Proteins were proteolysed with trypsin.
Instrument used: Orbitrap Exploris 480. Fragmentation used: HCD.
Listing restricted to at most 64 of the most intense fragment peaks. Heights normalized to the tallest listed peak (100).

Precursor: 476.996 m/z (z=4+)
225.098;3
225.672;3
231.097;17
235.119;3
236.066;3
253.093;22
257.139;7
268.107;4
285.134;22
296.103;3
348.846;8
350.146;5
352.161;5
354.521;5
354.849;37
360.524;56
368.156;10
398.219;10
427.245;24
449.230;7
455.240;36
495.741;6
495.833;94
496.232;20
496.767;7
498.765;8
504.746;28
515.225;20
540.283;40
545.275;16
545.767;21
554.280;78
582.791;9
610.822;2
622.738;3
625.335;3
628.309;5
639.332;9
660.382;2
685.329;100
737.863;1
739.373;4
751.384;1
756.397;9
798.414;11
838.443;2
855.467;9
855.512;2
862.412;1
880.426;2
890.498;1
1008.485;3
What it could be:
1) DHVRKDEQVIGIFHPD (confidence 99%)
Calculated mass: 1903.9541 Da
Backbone bonds with an ion: 11 of 15
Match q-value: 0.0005
Peaks accounted for: a2 225.098, y2 231.097, int(HP) 235.119, b2 253.093, int(FH-CO) 257.139, int(FH) 285.134, y3-H2O 350.146, b3 352.161, y3 368.156, int(IFH) 398.219, int(GIFH) 455.240, b8-H2O++ 495.741, b8-NH3++ 496.232, b8++ 504.746, y4 515.225, b9-H2O++ 545.275, b9-NH3++ 545.767, b9++ 554.280, b10++ 610.822, y5 628.309, b11++ 639.332, y6 685.329, b6 751.384, y7 798.414, b7-H2O 862.412, b7 880.426, b8 1008.485